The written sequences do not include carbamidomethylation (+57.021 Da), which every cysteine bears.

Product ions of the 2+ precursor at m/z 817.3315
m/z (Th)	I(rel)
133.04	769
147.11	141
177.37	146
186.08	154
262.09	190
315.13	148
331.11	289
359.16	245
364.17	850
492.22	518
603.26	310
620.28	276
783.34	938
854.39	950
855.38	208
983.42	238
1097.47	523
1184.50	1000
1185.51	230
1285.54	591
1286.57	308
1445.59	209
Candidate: STCTSNEAYQQGCK
Confidence: very high
Other contenders: none found
Mass error: -1.5 ppm | Share of listed intensity explained: 86% | Backbone bonds with an ion: 11 of 13 | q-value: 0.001 | Neutral mass: 1632.648 Da | Peptide ends: one end was not made by the enzyme | Order taken from the database: S1-T2, G12-C13
Explained peaks: imm C(cam) 133.04, y(1) 147.11, int TC 262.09, int NEA 315.13, b(3)-18 331.11, y(3) 364.17, y(4) 492.22, y(5)-17 603.26, y(5) 620.28, y(6) 783.34, y(7) 854.39, y(8) 983.42, y(9) 1097.47, y(10) 1184.50, y(11) 1285.54, y(12) 1445.59

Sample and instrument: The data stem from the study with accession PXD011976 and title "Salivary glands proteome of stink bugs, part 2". Sample from Nezara viridula. The sample: material: salivary glands; sex and stage: mature female; extract: soluble protein extract, trypsin digest. Proteins were proteolysed with trypsin. Mass spectrometer: Q Exactive Plus.